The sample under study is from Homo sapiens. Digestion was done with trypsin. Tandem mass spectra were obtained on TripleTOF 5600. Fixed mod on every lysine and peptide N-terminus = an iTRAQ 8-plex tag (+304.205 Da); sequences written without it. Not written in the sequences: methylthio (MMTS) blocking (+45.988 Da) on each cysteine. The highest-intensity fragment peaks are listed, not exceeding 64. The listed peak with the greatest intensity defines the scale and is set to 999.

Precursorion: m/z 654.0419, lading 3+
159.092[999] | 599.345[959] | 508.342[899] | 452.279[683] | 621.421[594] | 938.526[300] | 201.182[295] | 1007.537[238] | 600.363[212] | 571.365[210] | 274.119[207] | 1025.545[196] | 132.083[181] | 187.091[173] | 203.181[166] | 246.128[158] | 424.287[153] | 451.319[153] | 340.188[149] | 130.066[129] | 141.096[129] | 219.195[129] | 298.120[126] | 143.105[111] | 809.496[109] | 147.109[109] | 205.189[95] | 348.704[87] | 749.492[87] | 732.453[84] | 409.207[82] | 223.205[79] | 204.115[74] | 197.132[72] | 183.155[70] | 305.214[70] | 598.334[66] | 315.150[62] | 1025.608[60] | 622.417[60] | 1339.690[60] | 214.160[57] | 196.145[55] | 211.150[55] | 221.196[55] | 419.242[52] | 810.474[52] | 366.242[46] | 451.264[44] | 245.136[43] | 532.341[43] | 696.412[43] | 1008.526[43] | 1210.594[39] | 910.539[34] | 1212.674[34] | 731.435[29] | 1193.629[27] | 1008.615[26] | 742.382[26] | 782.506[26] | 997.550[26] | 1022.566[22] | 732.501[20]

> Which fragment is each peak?
y1 +K (451.319); y2 +G (508.342); y3 +I (621.421); y4 +Q (749.492); b1 +F (452.279); b2 +F (599.345); b3 +P (696.412); b4 +L (809.496); b5 +E (938.526); b6 +S (1025.545); b8 +WQ (1339.690); y4-NH3 (732.453); b6-H2O (1007.537); b7-H2O (1193.629); a1 (424.287); a2 (571.365); internal SW (274.119); internal PLE (340.188); W immonium (159.092); tag ion (305.214)

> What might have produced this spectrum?
FFPLESWQIGK 99%

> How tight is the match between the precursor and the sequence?
The calculated value is m/z 654.0433, and the resulting error is -2.1 ppm.

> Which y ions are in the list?
y1, y2, y3 and y4.

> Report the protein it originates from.
D-dopachrome decarboxylase (DDT, P30046), residues 100 to 110.